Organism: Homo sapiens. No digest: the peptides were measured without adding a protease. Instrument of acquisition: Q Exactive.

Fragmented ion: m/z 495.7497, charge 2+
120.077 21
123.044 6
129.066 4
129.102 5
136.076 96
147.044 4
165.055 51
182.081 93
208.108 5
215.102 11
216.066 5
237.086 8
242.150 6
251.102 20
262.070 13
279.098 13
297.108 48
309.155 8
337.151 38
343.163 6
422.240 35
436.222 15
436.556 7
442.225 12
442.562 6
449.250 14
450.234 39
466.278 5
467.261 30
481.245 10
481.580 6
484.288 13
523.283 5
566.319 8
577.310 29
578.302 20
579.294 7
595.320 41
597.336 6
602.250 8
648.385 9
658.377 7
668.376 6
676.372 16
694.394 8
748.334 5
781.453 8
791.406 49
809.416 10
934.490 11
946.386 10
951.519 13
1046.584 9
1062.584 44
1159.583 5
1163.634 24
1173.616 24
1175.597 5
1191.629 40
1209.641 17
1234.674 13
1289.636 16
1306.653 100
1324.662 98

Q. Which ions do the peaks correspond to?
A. imm. Y at 136.076, y1 at 182.081, b8-18 at 791.406, y2 at 297.108, b6 at 595.320, b5-17 at 450.234, b4-17 at 337.151, b5 at 467.261, b6-18 at 577.310, b7-18 at 676.372, b5-18 at 449.250, y2-18 at 279.098, internal-VD at 215.102, b8 at 809.416, b7 at 694.394, internal-LQ at 242.150, internal-QVD at 343.163, b2-18 at 208.108, internal-AG at 129.066

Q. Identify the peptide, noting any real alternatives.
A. QPAGLQVDY, firm
Probable second peptide in the scan: FPRREFTKEDY, charge 3, m/z 496.58; its peaks: b7 at 934.490, b8 at 1062.584, b9 at 1191.629, b10 at 1306.653